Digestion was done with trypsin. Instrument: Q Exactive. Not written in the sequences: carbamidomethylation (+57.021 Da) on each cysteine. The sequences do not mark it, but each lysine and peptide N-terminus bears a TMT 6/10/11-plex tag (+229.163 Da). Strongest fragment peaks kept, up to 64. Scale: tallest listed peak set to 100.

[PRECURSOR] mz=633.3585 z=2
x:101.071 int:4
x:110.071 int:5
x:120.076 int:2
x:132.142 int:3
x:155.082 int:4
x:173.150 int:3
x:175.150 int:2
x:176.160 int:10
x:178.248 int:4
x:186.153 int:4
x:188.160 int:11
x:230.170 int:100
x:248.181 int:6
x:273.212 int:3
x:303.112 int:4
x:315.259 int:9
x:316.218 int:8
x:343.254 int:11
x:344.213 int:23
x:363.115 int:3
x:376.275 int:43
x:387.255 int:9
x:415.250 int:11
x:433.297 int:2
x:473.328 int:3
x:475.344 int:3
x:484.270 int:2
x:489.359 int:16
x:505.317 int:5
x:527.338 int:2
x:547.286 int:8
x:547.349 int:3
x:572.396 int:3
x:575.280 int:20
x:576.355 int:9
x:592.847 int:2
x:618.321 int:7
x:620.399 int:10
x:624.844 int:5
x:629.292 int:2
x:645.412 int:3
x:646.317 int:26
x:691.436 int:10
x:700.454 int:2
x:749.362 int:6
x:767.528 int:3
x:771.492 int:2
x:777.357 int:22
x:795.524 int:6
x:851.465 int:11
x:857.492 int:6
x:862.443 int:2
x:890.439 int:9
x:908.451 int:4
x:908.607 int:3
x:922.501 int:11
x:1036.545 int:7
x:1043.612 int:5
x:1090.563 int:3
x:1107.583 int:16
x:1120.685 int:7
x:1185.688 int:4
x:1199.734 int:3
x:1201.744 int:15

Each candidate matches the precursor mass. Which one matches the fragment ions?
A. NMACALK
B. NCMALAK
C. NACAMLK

Answer: C
Matched b and y ions stand at 6 for A, 5 for B and 12 for C.

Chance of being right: 0.99
Explained peaks: 376.275 (y1); 489.359 (y2); 620.399 (y3); 691.436 (y4); 851.465 (y5); 922.501 (y6); 344.213 (b1); 415.250 (b2); 575.280 (b3); 646.317 (b4); 777.357 (b5); 890.439 (b6); 629.292 (b4-NH3); 316.218 (a1); 387.255 (a2); 547.286 (a3); 618.321 (a4); 749.362 (a5); 862.443 (a6); 624.844 (precursor-NH3²⁺); 303.112 (internal-ACA); 363.115 (internal-CAM); 230.170 (tag ion)